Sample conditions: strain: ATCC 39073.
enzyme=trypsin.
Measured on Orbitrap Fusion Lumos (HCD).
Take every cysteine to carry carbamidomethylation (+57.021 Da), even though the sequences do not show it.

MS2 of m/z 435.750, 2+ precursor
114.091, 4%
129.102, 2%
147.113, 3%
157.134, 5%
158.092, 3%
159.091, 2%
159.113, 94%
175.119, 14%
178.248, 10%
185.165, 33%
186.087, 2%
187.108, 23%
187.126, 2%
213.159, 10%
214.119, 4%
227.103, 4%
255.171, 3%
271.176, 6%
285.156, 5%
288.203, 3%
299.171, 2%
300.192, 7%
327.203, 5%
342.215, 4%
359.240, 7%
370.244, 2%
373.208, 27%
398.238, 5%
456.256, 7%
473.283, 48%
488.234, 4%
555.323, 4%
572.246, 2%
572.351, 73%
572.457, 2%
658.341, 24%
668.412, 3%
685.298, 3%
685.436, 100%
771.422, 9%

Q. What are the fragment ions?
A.
  147.113 y1 +K
  373.208 y3 +PE
  488.234 y4 +D
  658.341 y6 +GI
  771.422 y7 +L
  213.159 b2 +VL
  129.102 y1-H2O
  185.165 a2

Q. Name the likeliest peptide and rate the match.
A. VLGIDPEK (very high, 99%)
Apparently also in the isolation window: SVIVNALR [z=2] - y1 175.119, b2 187.108, y2 288.203, b3 300.192, y3 359.240, y4 473.283, y5 572.351, y6 685.436